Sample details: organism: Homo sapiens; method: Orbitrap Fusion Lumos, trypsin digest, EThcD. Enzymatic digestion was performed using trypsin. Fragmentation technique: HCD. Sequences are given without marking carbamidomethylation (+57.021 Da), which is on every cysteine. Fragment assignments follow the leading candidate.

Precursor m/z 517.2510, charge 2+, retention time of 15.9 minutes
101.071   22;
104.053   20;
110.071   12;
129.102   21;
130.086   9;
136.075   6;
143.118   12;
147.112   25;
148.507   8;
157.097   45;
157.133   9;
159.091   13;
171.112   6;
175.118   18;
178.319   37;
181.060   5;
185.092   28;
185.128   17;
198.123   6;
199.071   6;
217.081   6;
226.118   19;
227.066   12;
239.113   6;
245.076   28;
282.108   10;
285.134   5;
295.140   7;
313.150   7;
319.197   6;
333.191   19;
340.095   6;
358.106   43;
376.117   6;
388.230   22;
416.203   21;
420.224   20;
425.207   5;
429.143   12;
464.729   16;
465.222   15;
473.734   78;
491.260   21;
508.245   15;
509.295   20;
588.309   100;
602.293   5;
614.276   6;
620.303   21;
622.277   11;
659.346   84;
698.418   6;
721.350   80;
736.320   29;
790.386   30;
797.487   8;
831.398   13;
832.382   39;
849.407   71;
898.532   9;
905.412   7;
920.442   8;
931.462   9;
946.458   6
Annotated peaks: y1 at 147.112 | y2 at 333.191 | y3 at 420.224 | y4 at 491.260 | y5 at 620.303 | y6 at 721.350 | y7 at 849.407 | y7(2+) at 425.207 | y8 at 946.458 | y8(2+) at 473.734 | b2 at 185.092 | b3 at 313.150 | b6 at 614.276 | y1-H2O at 129.102 | y1-NH3 at 130.086 | y5-H2O at 602.293 | y7-H2O at 831.398 | y7-NH3 at 832.382 | y7-H2O(2+) at 416.203 | y8-H2O(2+) at 464.729 | y8-NH3(2+) at 465.222 | b3-H2O at 295.140 | a2 at 157.097 | p-H2O(2+) at 508.245 | internal PQ-CO at 198.123 | internal PQ at 226.118 | Q immonium at 101.071 | W immonium at 159.091
Best match: SPQTEASWK
Posterior probability: 0.99
Other candidates: n/a
PTMs: none | Mass error: -0.2 ppm | Matched intensity: 51% | Cleavages seen: 8 of 8 | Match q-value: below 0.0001 | Observed mass: 1032.487 Da | Stretches of unproven order: none
Another precursor seems to contribute: EDMAAENVR (2+), giving y1 at 175.118 | b2 at 245.076 | b3 at 376.117 | y3 at 388.230 | y5 at 588.309 | y6 at 659.346 | y7 at 790.386 | y8 at 905.412